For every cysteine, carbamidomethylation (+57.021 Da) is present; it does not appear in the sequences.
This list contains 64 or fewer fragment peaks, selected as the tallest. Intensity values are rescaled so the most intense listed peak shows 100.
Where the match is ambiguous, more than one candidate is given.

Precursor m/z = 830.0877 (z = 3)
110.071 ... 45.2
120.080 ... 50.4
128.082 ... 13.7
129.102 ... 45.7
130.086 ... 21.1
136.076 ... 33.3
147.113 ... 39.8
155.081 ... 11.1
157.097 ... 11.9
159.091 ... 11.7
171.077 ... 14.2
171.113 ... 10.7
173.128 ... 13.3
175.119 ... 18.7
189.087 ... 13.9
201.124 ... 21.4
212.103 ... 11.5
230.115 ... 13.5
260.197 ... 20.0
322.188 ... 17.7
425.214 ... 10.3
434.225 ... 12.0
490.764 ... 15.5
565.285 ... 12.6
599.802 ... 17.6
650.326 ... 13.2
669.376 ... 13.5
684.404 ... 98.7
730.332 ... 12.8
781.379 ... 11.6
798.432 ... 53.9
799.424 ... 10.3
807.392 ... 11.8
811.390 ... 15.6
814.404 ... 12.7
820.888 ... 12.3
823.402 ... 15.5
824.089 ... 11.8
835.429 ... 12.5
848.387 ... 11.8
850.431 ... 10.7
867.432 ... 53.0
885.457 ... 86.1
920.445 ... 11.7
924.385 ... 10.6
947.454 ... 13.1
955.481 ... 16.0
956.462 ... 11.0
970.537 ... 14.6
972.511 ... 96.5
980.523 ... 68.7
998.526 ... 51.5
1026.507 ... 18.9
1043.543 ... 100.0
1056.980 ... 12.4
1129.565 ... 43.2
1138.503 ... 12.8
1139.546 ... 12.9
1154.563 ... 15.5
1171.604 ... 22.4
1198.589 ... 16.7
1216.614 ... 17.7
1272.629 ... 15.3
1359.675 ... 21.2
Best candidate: LAHSLFESIMSTQASSNPNNVLK, 99%
Formula: C107H174N30O36S
Monoisotopic mass: 2487.2428 Da
Precursor mass error: -0.6 ppm
Matched intensity: 80%
Bond coverage: 13 of 22
Order taken from the database: L1-H3, S4-F6, E7-S8, P18-V21
Fragment assignments: 110.071 (imm. H) | 120.080 (imm. F) | 129.102 (y1-18) | 130.086 (y1-17) | 147.113 (y1) | 171.077 (int. ST-18) | 173.128 (int. SL-28) | 189.087 (int. ST) | 201.124 (int. SL) | 212.103 (int. NP) | 230.115 (int. TQ) | 260.197 (y2) | 322.188 (b3) | 425.214 (int. PNNV) | 434.225 (b8-18^2+) | 490.764 (b9-18^2+) | 565.285 (b10^2+) | 599.802 (b11-18^2+) | 650.326 (b12-18^2+) | 669.376 (b6) | 684.404 (y6) | 798.432 (y7) | 824.089 (precursor-18^3+) | 867.432 (b8-18) | 885.457 (b8) | 955.481 (y9-17) | 970.537 (a9) | 972.511 (y9) | 980.523 (b9-18) | 998.526 (b9) | 1026.507 (y10-17) | 1043.543 (y10) | 1056.980 (b20-17^2+) | 1129.565 (b10) | 1154.563 (y11-17) | 1171.604 (y11) | 1198.589 (b11-18) | 1216.614 (b11) | 1272.629 (y12) | 1359.675 (y13)

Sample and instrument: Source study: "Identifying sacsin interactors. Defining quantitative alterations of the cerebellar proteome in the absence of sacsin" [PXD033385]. The study's record names Homo sapiens and Mus musculus. Sample details: strain: C57BL/6; material: cerebellum; genotype: wild type; extract: whole tissue lysate (8 M urea); method: Orbitrap Exploris 480. Protease used: trypsin. Spectra were acquired by HCD fragmentation.